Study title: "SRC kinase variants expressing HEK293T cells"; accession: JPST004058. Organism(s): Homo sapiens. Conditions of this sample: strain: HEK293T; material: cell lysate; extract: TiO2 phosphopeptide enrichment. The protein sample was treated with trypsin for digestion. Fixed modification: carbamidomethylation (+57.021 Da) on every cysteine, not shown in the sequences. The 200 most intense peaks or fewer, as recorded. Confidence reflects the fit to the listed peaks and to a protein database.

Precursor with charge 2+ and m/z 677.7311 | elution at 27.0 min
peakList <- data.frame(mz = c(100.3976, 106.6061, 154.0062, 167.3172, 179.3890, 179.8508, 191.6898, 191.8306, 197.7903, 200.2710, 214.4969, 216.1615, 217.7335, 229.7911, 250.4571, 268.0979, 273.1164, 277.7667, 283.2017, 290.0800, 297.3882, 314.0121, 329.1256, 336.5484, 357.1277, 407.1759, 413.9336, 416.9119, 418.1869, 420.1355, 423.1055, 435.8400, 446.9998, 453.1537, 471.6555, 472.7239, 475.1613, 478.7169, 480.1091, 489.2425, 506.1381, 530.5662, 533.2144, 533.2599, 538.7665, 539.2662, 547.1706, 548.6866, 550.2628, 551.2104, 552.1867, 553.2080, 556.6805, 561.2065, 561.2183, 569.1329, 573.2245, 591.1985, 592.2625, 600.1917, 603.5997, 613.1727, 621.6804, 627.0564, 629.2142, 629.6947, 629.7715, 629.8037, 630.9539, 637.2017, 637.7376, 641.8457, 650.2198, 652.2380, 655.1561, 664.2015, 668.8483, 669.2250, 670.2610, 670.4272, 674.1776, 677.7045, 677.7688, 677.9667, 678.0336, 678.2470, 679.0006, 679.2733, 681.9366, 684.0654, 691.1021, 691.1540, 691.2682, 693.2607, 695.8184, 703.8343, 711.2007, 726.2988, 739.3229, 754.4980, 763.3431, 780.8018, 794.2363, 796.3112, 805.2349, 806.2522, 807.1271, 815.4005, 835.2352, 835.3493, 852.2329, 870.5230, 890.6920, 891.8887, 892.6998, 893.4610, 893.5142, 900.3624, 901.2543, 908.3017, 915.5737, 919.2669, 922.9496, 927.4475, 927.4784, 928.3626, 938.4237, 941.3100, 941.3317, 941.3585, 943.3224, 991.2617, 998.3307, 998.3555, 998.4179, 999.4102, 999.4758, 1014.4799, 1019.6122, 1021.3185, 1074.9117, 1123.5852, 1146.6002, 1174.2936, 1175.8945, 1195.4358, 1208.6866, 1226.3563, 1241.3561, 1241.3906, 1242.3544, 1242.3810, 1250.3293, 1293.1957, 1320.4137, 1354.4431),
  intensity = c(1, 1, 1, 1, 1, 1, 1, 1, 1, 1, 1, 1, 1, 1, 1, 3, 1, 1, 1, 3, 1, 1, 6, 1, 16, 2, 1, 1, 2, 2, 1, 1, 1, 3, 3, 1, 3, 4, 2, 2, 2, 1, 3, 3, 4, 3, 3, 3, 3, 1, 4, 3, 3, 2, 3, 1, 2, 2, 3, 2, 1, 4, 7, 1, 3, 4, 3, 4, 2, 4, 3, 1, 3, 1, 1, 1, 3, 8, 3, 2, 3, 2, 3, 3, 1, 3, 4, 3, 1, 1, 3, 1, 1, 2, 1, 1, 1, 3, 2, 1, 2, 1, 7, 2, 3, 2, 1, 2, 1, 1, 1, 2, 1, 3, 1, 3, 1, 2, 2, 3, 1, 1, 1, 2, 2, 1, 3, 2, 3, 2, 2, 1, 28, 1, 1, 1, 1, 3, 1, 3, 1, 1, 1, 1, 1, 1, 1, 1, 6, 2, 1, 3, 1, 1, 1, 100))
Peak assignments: y4 (551.2104), y5 +Y(+79.97) (794.2363), y6 +F (941.3100), y7 +G (998.3307), y8 +Y(+79.97) (1241.3561), b4 (561.2065), b6 +Y(+79.97)D (919.2669), b6-H2O (901.2543), a2 (329.1256), a4 (533.2144), precursor (1354.4431), int(Y(+79.97)GFY(+79.97)) (691.1540), y8 M+1 (1242.3544)
Candidates, best first:
1. IY(+79.97)GFY(+79.97)DECK, confident
Modifications: phosphorylation on Y2 and phosphorylation on Y5
Error: +6.4 ppm
Share of listed intensity explained: 38%
Bond coverage: 6 of 8
Residues whose order the peaks leave open: E7-K9